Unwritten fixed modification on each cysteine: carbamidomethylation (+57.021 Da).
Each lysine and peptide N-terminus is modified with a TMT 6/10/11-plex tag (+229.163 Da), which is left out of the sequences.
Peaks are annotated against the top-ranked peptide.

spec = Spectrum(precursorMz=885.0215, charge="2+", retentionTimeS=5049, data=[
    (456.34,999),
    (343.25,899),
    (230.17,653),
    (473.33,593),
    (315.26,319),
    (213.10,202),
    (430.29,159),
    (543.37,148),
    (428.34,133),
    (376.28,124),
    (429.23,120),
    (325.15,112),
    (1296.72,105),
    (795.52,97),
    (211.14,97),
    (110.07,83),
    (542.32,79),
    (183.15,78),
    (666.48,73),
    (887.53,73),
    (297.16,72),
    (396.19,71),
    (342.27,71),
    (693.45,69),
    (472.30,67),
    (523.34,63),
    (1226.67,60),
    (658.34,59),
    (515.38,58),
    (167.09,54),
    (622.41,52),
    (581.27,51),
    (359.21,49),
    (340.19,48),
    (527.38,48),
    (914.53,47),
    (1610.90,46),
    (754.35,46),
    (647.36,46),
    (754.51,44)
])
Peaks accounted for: 376.28 is y1 | 473.33 is y2 | 1226.67 is y8 | 343.25 is b1 | 430.29 is b2 | 543.37 is b3 | 1296.72 is b9 | 622.41 is b4-H2O | 315.26 is a1 | 515.38 is a3 | 183.15 is int(LP-CO) | 211.14 is int(LP) | 754.35 is int(PLNQWD) | 230.17 is whole tag
Ranking:
  LSLPLNQWDPK, probability 0.99
Mods: only the fixed ones | Chemical formula: C77[13C]8H135N17[15N]2O21 | Calculated monoisotopic mass: 1768.0289 Da | Error: -0.3 ppm | Cleavages seen: 5 of 10 | Observed mass: 1768.028 Da

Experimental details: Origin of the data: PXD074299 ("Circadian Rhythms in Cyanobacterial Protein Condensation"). Sample from Synechococcus elongatus PCC 7942 = FACHB-805. The study asks how the circadian clock controls glycogen metabolism in the cyanobacterium Synechococcus elongatus PCC 7942, focusing on rhythmic condensation of glycogen synthase GlgA. Cells collected at dawn and dusk were separated into insoluble pellet and soluble supernatant fractions, and their proteomes were compared by TMT-labelled quantitative proteomics. Sample conditions: strain: PCC 7942; time: dusk; extract: insoluble pellet fraction. Enzyme used for proteolysis: trypsin. How were the spectra acquired? On Orbitrap Fusion Lumos, using HCD.